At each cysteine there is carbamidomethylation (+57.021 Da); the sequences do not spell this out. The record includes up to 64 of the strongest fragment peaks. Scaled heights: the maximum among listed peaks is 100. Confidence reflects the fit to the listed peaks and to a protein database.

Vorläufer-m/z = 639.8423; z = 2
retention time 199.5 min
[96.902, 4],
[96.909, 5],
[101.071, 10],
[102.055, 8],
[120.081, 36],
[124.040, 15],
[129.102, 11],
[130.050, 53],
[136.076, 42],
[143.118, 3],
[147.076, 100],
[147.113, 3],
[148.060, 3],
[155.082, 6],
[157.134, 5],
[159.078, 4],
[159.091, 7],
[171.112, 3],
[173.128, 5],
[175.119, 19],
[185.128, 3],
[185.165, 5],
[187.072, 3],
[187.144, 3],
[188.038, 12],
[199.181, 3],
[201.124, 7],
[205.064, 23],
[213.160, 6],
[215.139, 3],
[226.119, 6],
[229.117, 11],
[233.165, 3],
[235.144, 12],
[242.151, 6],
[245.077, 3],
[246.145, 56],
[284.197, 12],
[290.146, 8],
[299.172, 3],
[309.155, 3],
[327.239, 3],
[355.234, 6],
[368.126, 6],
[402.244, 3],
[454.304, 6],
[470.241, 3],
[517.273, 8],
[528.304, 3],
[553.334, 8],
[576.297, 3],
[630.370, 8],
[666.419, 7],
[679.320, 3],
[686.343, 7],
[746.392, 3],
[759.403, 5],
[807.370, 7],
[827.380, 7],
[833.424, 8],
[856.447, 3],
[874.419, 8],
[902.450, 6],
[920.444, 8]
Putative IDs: {"GM[Oxidation]YPTLAGLIVQ": 0.99}
Mods: oxidation on M2
Precursor mass error: +0.8 ppm
Explained intensity: 59%
Measured neutral mass: 1277.670 Da
Peptide ends: one end was not made by the enzyme
Peak assignments:
- imm(Q), 101.071
- y1-17, 130.050
- imm(Y), 136.076
- GL-28 internal, 143.118
- y1, 147.076
- LA-28 internal, 157.134
- GL internal, 171.112
- LA internal, 185.128
- IV-28 internal, 185.165
- TL-28 internal, 187.144
- b2, 205.064
- IV internal, 213.160
- TL internal, 215.139
- y2-17, 229.117
- LAG internal, 242.151
- y2, 246.145
- GLI internal, 284.197
- LAGL internal, 355.234
- b3, 368.126
- y4-18, 454.304
- PTLAGL internal, 553.334
- b8, 807.370
- b9-18, 902.450
- b9, 920.444

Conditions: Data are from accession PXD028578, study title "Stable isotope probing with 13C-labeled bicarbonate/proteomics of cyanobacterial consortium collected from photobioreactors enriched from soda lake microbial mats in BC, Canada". Sample source (organism): Phormidium sp. OSCR. Recorded for this sample: material: cell pellet; treatment: 13C-bicarbonate (2% 13C); setting: stirred photobioreactor, 16:8 h light:dark. The protein sample was treated with trypsin for digestion. Run on Q Exactive, fragmented with HCD.